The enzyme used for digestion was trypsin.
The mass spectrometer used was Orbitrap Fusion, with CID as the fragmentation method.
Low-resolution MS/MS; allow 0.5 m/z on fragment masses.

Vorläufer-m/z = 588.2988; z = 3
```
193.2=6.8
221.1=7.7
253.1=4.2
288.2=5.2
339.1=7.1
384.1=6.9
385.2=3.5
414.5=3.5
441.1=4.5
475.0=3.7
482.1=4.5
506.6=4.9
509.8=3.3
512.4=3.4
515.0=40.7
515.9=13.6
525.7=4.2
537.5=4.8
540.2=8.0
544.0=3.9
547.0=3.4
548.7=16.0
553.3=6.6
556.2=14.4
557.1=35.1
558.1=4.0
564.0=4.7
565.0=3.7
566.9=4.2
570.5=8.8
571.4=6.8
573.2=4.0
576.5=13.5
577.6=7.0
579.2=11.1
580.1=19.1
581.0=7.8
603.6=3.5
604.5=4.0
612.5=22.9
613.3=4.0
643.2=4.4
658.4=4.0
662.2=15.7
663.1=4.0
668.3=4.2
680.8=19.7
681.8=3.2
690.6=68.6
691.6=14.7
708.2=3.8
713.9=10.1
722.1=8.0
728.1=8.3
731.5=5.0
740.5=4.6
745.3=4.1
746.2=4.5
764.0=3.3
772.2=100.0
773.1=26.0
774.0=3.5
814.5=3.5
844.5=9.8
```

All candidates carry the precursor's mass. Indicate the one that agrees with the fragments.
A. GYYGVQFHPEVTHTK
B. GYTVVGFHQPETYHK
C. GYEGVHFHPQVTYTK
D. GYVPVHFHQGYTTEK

A; GYYGVQFHPEVTHTK.

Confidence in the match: 99%
Interpreted peaks:
221.1 b2+
384.1 b3+
441.1 b4+
515.0 y13+++
540.2 b5+
548.7 y9++
612.5 y10++
662.2 y11++
668.3 b6+
680.8 b12-H2O++
690.6 y12++
772.2 y13++
844.5 y14-H2O++